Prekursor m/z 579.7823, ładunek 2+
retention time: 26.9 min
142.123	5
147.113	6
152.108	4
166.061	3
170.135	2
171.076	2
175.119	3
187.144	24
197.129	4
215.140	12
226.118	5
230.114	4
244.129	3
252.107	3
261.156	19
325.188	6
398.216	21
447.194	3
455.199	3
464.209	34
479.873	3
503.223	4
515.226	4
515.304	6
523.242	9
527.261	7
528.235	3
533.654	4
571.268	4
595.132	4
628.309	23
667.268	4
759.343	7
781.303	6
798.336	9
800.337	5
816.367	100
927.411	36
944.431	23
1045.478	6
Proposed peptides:
1. LTQGMTEHNK	99%
Mods: none | Formula: C47H79N15O17S | Monoisotopic mass: 1157.5499 Da | Mass error: +0.1 ppm | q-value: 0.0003
Interpreted peaks: 816.367 -> y7 | 927.411 -> y8-NH3 | 464.209 -> y8-NH3 2+ | 187.144 -> a2 | 628.309 -> y5 | 944.431 -> y8 | 398.216 -> y3 | 261.156 -> y2 | 215.140 -> b2 | 523.242 -> y9 2+ | 527.261 -> y4 | 759.343 -> y6 | 1045.478 -> y9 | 147.113 -> y1 | 325.188 -> b3-H2O | 230.114 -> internal TQ | 197.129 -> b2-H2O | 571.268 -> parent-NH3 2+ | 244.129 -> y2-NH3

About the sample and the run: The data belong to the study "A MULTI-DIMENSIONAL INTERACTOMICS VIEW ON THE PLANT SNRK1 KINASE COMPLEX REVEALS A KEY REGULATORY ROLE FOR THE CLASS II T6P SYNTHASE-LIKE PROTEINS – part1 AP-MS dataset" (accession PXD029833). Taxon: Arabidopsis thaliana. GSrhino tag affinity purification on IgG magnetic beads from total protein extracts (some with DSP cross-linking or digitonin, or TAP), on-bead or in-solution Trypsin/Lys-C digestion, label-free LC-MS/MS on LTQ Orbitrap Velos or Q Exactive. Enzyme: trypsin.